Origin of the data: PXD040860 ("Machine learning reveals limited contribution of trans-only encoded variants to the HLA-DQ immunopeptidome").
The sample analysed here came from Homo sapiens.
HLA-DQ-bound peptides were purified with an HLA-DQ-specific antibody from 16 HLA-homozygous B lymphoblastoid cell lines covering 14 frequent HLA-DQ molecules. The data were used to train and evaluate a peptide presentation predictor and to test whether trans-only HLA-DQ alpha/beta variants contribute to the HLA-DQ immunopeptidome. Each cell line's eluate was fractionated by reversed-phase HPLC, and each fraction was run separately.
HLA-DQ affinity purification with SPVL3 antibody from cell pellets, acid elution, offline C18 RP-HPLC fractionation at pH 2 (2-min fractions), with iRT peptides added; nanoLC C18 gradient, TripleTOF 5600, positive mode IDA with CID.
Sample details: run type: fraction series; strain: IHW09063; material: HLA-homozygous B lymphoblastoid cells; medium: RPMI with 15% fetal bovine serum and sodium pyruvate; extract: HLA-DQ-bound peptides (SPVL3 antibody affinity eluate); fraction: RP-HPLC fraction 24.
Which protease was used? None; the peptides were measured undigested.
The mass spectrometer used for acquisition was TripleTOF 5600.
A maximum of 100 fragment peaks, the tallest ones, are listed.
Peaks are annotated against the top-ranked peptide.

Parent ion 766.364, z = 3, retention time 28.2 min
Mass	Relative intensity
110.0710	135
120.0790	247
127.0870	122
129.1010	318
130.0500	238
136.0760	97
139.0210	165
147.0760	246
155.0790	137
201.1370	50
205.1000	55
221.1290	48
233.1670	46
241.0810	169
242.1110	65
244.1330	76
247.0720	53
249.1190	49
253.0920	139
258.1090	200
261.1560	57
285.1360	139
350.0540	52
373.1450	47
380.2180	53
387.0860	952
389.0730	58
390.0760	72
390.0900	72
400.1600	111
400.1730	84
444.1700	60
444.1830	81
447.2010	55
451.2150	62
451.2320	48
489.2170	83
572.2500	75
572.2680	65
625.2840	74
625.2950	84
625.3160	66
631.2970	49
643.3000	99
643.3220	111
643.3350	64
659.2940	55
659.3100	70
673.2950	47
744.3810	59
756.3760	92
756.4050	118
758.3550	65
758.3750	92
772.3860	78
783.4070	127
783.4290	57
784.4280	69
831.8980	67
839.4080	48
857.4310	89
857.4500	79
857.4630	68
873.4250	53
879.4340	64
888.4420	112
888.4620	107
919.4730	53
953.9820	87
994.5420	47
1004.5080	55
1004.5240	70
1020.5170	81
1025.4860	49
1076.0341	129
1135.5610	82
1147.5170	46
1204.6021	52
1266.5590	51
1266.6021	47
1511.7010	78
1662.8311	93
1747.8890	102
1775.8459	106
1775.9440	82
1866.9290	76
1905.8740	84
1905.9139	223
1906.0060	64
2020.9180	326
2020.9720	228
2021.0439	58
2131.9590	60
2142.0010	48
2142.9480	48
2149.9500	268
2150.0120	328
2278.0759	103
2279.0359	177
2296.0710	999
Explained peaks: y(1) 147.0760; y(18) 2142.9480; b(2) 155.0790; b(3) 242.1110; b(5) 444.1700; b(6) 572.2680; b(7) 643.3000; b(8) 756.3760; b(9) 857.4310; b(10) 1004.5080; b(11) 1135.5610; b(14)^2+ 758.3750; b(15) 1662.8311; b(15)^2+ 831.8980; b(16) 1775.8459; b(16)^2+ 888.4420; b(17)^2+ 953.9820; b(19)^2+ 1076.0341; y(1)-NH3 130.0500; y(2)-H2O 258.1090; y(3)-H2O 373.1450; y(7)-H2O^2+ 451.2150; b(7)-H2O 625.2950; b(9)-H2O 839.4080; b(16)-H2O^2+ 879.4340; a(2) 127.0870; a(16) 1747.8890; int DHF 400.1600; imm(H) 110.0710; imm(F) 120.0790
Assignment: GPSSDKALTFMKDHFLMDEQ 0.99
PTMs: none
Calculated monoisotopic mass: 2296.0504 Da
Bonds covered: 14 of 19
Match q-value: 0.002
Precursor neutral mass: 2296.070 Da
Residues whose order the peaks leave open: G1-P2, S4-D5, K12-H14, D18-E19